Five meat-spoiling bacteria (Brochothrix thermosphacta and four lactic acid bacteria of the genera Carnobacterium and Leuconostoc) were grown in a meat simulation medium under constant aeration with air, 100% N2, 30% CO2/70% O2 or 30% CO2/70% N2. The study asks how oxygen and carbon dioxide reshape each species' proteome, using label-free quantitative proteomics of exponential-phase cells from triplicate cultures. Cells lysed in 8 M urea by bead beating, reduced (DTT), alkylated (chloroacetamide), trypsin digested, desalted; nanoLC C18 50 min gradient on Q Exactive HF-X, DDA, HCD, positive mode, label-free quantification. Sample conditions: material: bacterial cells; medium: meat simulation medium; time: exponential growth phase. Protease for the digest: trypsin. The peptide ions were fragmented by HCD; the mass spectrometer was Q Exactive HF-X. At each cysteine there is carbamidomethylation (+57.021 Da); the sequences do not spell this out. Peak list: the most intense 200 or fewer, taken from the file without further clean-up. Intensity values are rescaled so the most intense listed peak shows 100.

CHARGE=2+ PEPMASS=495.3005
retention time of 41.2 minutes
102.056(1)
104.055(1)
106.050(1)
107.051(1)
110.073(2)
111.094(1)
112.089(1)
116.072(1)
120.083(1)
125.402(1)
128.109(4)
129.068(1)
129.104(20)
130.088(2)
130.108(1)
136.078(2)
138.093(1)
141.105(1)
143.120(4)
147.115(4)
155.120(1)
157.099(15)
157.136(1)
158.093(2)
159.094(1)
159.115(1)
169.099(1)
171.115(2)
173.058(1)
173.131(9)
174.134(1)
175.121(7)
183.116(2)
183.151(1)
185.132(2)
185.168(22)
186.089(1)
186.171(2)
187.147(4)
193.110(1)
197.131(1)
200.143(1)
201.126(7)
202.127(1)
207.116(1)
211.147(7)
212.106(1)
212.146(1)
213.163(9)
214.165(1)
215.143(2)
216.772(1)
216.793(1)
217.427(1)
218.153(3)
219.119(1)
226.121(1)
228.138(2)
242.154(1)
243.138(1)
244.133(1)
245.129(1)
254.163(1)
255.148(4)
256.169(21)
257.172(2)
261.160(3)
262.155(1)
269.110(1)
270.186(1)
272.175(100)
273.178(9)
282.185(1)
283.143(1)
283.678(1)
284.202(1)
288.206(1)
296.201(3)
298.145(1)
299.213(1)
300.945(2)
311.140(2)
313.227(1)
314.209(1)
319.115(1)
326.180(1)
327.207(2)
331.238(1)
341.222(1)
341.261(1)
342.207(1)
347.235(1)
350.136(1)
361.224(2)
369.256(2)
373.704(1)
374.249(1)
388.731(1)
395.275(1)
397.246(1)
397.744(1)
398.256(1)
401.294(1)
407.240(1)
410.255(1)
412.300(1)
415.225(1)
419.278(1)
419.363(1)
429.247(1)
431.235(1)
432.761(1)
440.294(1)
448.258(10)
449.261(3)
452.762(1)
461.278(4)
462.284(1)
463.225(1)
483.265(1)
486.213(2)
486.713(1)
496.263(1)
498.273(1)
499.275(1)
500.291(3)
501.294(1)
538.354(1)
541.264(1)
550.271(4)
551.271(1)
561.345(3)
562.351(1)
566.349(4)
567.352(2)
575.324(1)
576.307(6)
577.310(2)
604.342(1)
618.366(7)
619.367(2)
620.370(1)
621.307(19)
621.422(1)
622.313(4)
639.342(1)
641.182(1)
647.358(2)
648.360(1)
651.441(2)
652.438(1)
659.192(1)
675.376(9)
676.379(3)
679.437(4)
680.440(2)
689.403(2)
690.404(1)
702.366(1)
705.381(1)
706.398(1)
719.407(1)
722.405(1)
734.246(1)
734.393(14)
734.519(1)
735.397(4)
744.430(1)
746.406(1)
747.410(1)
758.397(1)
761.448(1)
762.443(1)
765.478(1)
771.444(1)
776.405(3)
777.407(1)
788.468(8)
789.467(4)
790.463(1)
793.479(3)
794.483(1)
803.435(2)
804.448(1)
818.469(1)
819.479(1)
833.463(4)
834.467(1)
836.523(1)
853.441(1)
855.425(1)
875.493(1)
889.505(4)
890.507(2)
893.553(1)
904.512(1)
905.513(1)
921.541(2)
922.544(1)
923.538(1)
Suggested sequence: VTIVDSLNK picked at isotope +1
Match probability: 90%
Calculated mass: 987.5601 Da | Share of listed intensity explained: 18% | Precursor neutral mass: 988.586 Da (M+1 peak)
Fragment ions:
y1-H2O 129.104
y6 675.376
a2 173.131
y7 788.468
b2 201.126
y5 576.307
y4 461.278
y8 889.505
y1 147.115
y7 M+1 789.467
y2 261.160
y6 M+1 676.379
b3-H2O 296.201
b2-H2O 183.116
y8 M+1 890.507
y1-NH3 130.088
y5 M+1 577.310
y1-H2O M+1 130.108
b3 314.209
y3 374.249
y2-NH3 244.133
a2 M+1 174.134
b4-H2O 395.275
y4 M+1 462.284
Probable co-eluting peptide: GVVIAYDPR [z=2] - b2 157.099, y1 175.121, b3 256.169, y2 272.175, b4 369.256, b5 440.294, y4 550.271, y5 621.307, y6 734.393, y7 833.463